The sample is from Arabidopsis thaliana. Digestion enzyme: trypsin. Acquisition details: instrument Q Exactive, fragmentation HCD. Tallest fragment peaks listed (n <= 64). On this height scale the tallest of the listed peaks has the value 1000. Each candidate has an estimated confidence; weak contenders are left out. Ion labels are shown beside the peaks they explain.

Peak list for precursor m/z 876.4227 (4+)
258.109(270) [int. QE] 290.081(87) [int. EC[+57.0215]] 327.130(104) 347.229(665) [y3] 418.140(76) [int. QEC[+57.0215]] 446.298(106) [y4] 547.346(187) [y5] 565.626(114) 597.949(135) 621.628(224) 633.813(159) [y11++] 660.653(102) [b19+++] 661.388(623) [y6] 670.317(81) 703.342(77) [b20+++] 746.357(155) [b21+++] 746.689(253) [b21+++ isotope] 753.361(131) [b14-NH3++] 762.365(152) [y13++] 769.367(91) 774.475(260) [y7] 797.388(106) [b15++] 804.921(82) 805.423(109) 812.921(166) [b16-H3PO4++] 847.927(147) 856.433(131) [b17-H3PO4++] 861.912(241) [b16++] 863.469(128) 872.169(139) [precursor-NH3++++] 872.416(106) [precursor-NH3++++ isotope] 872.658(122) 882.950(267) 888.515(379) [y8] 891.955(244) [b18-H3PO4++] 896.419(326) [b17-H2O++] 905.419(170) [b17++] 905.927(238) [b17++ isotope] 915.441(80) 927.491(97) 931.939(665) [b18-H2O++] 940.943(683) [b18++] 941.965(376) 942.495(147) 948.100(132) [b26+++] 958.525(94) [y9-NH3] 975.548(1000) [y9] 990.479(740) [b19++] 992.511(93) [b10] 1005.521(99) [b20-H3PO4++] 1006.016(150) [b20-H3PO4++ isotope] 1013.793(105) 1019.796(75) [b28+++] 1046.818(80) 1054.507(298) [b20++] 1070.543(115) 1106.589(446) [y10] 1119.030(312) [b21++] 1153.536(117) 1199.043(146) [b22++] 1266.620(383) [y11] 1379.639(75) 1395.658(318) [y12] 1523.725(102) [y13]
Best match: SSPPPEKPTAHLS[+79.9663]LAESAVQEC[+57.0215]MSNINTVISK
Est. probability: 70%
Also possible: SS[+79.9663]PPPEKPTAHLSLAESAVQEC[+57.0215]MSNINTVISK (prob. 25%)
Too few site-determining ions to place the modification firmly.